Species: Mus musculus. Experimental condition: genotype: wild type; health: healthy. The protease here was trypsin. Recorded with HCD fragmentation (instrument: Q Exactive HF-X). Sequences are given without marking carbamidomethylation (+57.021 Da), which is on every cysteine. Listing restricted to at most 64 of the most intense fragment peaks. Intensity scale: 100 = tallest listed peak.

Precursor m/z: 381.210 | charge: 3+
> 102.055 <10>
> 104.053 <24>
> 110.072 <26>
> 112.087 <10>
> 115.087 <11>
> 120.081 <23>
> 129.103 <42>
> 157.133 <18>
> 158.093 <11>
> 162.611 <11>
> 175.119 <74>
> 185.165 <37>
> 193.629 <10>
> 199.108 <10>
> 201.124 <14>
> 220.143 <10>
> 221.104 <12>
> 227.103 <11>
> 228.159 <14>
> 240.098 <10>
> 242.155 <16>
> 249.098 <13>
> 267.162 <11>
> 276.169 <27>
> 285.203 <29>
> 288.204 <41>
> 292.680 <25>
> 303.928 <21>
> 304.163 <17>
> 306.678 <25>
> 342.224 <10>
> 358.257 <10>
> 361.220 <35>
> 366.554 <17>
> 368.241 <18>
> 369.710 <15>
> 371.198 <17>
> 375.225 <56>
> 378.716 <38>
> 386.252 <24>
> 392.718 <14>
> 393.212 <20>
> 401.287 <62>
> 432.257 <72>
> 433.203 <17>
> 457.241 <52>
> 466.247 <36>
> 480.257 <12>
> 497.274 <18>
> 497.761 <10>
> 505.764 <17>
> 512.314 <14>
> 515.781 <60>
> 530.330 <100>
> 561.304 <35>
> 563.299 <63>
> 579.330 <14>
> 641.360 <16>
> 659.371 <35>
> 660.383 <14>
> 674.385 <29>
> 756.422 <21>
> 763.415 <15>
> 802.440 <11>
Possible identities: {"IQHTVMASVR": "confident, 99%"}
Mods: none
Calculated monoisotopic mass: 1140.6074 Da
Matched intensity: 23%
Backbone bonds with an ion: 6 of 9
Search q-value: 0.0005
Protein: von Willebrand factor (Vwf, Q8CIZ8)
Taxon: Mus musculus
Precursor neutral mass: 1140.608 Da
Residues the ladder does not order: I1-H3, S8-V9
Peak annotations: y1 = 175.119 | y4 = 432.257 | y5 = 563.299 | y3 = 361.220 | imm H = 110.072 | imm M = 104.053 | y9-H2O 2+ = 505.764 | y7 = 763.415 | b5 = 579.330 | b4 = 480.257 | y1-NH3 = 158.093 | imm R-NH3 = 112.087
Likely also present: RKTPEELLR/3 at m/z 381.23, with b2 = 285.203 | y2 = 288.204 | b3 = 386.252 | y3 = 401.287 | y4 = 530.330 | y5 = 659.371 | y6 = 756.422